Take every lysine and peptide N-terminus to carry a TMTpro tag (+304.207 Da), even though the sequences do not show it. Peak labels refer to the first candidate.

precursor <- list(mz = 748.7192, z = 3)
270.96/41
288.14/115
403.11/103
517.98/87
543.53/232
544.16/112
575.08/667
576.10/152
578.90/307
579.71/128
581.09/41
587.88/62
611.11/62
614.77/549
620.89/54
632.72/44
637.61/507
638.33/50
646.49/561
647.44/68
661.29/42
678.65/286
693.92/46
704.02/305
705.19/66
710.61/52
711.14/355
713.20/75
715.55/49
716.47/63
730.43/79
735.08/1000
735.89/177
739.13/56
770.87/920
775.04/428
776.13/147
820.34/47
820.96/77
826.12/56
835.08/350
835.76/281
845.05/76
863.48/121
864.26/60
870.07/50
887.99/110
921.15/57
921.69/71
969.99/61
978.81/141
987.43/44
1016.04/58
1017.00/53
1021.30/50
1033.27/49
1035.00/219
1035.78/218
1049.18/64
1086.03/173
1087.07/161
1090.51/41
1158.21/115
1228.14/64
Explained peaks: 403.11 is y3 +DIR, 517.98 is y4 +D, 575.08 is y5 +G, 704.02 is y6 +E, 775.04 is y7 +A, 887.99 is y8 +L, 544.16 is y10^2 +AQ, 1158.21 is y11 +A, 581.09 is b2 +LY, 987.43 is b5 +YEN, 614.77 is b8^2 +VAA, 678.65 is b9^2 +Q, 735.08 is b10^2 +L, 770.87 is b11^2 +A, 835.08 is b12^2 +E, 978.81 is b15^2 +GDD, 270.96 is y2-NH3, 288.14 is y2 or y5^2, 576.10 is y5 M+1, 705.19 is y6 M+1, 776.13 is y7 M+1
Call: LYYENVAAQLAEGDDIR - near certain
Mass error: -1.6 ppm
Source protein: Gp29.2 (29.2, B6V2J1)
Protein positions: 133-149
Organism: Bacillus phage
Precursor neutral mass: 2243.136 Da

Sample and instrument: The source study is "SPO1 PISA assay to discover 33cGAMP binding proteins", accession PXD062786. The sample was obtained from Bacillus phage SPO1. Experimental condition: material: phage-infected cell lysate; extract: soluble protein after heat treatment (PISA); multiplexed conditions: buffer control, 3′3′-cGAMP 200 µM, 3′3′-cGG 200 µM; heat gradient 48–58 °C. Protease for the digest: trypsin. Recorded with CID fragmentation (instrument: Orbitrap Eclipse). Fragments were measured at unit resolution, so match them within 0.5 m/z.